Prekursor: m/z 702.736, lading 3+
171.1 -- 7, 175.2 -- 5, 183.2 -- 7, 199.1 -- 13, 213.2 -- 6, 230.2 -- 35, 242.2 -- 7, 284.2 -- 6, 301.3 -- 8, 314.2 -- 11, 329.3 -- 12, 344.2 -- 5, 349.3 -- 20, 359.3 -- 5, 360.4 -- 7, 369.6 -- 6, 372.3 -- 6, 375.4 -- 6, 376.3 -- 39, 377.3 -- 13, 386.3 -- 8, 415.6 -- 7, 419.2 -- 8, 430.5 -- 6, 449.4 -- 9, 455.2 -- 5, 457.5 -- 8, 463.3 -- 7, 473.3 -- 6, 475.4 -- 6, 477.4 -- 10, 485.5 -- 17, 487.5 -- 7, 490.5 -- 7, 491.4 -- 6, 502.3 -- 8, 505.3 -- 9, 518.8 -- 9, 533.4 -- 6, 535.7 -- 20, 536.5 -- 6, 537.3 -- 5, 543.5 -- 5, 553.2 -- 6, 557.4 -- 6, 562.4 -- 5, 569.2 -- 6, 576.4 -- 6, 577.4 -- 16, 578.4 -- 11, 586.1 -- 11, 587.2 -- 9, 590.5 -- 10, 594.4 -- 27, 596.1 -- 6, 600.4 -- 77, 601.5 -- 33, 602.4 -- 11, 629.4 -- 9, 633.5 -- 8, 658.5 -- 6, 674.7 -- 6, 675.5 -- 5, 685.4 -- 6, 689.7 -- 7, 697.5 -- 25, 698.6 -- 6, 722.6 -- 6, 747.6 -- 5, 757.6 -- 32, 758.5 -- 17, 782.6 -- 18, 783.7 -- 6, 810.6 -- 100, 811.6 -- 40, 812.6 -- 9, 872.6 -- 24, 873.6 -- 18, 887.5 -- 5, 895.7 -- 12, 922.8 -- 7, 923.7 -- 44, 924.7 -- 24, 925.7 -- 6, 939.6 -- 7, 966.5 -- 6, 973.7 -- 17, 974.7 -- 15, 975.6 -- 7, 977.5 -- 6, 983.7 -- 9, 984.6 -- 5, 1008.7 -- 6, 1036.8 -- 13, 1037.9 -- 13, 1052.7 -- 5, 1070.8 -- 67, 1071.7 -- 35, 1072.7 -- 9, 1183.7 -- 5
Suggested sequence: (tmt)-VGVDPLIIPTDYW(diox)K(tmt) (fairly confident)
Molecular formula: C94[13C]8H158N18[15N]2O27; Calculated mass: 2105.1814 Da; Explained intensity: 53%; Bond coverage: 12 of 13; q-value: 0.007; From protein: Xaa-Pro aminopeptidase 1 (XPNPEP1, Q9NQW7); Protein positions: 117-130
Matched peaks:
376.3 → y1
594.4 → y2
757.6 → y3
872.6 → y4
973.7 → y5
1070.8 → y6
1183.7 → y7
329.3 → b1
485.5 → b3
600.4 → b4
697.5 → b5
349.3 → b5^2+
810.6 → b6
923.7 → b7
1036.8 → b8
577.4 → y2-17
1052.7 → y6-18
457.5 → a3
782.6 → a6
377.3 → y1 isotope
601.5 → b4 isotope
698.6 → b5 isotope
758.5 → y3 isotope
924.7 → b7 isotope
1071.7 → y6 isotope

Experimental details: Material from Homo sapiens was analysed. Enzymatic digestion was performed using trypsin. The fragmentation method was HCD, and the measurements were made on Orbitrap Fusion. Fragment masses are of low resolution, good to about 0.5 m/z.